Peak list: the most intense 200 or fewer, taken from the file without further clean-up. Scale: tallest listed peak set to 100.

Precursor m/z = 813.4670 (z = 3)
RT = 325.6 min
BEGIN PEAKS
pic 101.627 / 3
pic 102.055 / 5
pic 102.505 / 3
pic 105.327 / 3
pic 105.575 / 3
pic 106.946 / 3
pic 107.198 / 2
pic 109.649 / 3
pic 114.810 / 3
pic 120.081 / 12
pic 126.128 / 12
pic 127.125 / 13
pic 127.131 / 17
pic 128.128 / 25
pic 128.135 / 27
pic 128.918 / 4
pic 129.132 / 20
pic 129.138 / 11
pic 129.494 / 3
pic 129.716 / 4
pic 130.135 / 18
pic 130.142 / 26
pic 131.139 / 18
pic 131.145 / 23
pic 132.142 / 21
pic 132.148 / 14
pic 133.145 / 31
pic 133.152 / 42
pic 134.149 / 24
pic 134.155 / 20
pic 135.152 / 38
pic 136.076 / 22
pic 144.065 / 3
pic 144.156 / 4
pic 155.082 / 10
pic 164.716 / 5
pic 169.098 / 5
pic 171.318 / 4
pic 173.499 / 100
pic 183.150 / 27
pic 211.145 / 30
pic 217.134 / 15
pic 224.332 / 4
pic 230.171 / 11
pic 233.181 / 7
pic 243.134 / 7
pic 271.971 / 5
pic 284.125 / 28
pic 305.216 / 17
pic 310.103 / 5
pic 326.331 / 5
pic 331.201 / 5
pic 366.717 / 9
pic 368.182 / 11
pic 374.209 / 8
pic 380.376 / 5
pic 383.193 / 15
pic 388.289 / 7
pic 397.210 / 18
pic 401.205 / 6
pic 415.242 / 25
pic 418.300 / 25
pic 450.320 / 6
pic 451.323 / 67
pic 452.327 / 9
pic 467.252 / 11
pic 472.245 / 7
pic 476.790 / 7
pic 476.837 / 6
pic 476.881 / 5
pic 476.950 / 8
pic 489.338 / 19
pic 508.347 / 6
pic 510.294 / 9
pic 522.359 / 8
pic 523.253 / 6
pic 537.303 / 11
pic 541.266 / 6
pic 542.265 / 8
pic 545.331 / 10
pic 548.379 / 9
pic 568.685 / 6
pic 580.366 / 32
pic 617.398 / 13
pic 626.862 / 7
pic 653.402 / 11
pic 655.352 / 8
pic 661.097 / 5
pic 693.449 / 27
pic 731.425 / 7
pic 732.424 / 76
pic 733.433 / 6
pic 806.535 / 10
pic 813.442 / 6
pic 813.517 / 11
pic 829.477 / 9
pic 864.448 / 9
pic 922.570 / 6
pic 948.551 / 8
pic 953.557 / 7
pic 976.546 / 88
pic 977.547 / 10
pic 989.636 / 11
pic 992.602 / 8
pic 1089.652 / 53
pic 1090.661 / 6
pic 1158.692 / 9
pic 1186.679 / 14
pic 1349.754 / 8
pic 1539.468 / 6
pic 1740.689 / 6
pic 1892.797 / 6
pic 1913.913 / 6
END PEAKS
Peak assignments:
976.546: b6
732.424: b4
451.323: y1
1089.652: y7
133.152: reporter ion
135.152: reporter ion
580.366: y2
133.145: reporter ion
211.145: int. PL
284.125: int. PGE
128.135: reporter ion
693.449: y3
183.150: int. PL-28
130.142: reporter ion
418.300: b1
128.128: reporter ion
134.149: reporter ion
131.145: reporter ion
136.076: imm. Y
132.142: reporter ion
129.132: reporter ion
134.155: reporter ion
489.338: b2
131.139: reporter ion
397.210: int. PGEL
130.135: reporter ion
305.216: cleaved tag
127.131: reporter ion
132.148: reporter ion
1186.679: b8
127.125: reporter ion
617.398: b3
126.128: reporter ion
120.081: imm. F
129.138: reporter ion
545.331: y7^2
977.547: b6 isotope
155.082: int. PG
806.535: y4
1158.692: a8
829.477: b5
452.327: y1 isotope
510.294: int. PGELL
1349.754: b9
948.551: a6
992.602: y6
374.209: int. PLY
243.134: int. EL
626.862: y8^2
733.433: b4 isotope
1090.661: y7 isotope
102.055: imm. E
Top candidate: [TMTpro]-LAQDPFPLYPGELLEK[TMTpro]
Estimated probability: 99%
Chemical formula: C103[13C]14H182N20[15N]4O31
Theoretical neutral mass: 2437.3754 Da
Error: +1.5 ppm
Backbone bonds with an ion: 13 of 15
Species: Mus musculus
Neutral mass: 2437.379 Da
Order not shown by the fragments: P7-L8, G11-E12

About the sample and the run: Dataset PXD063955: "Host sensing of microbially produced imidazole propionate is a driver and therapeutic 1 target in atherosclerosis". The biological source of the sample is Mus musculus. Digestion: trypsin. Setup: Orbitrap Fusion, HCD.